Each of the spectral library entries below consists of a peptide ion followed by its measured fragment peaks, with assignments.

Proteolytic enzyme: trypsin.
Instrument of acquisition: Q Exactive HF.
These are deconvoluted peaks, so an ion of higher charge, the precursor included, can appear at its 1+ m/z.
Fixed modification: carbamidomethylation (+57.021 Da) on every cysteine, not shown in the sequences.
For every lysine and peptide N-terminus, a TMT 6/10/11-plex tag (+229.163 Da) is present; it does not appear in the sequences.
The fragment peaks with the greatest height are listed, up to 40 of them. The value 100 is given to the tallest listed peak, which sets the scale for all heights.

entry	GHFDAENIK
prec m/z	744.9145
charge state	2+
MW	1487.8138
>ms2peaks
(120.0805 | 29) "imm. F"
(136.0753 | 19)
(173.1490 | 9)
(175.1182 | 32)
(181.0963 | 9)
(186.1522 | 18)
(206.0912 | 8)
(230.1692 | 100) "tag ion"
(248.1796 | 14)
(273.2111 | 11)
(285.1334 | 6)
(287.1900 | 17) "b1+"
(321.1542 | 7)
(345.1952 | 14)
(376.2739 | 31) "y1+"
(396.2530 | 15) "a2+"
(424.2484 | 18) "b2+"
(432.2274 | 10)
(489.3575 | 9) "y2+"
(533.2731 | 10)
(543.3209 | 7) "a3+"
(603.3983 | 10) "y3+"
(634.3208 | 10)
(657.3726 | 9)
(662.3159 | 30)
(686.3427 | 48) "b4+"
(714.3630 | 7)
(732.4393 | 11) "y4+"
(735.8523 | 13)
(757.3780 | 7) "b5+"
(763.3611 | 10)
(788.3580 | 11)
(791.3574 | 16)
(803.4770 | 15) "y5+"
(806.3693 | 15)
(886.4221 | 10) "b6+"
(918.5062 | 8) "y6+"
(1000.4610 | 8) "b7+"
(1126.5054 | 10)
(1316.5811 | 15)
Certainty: near certain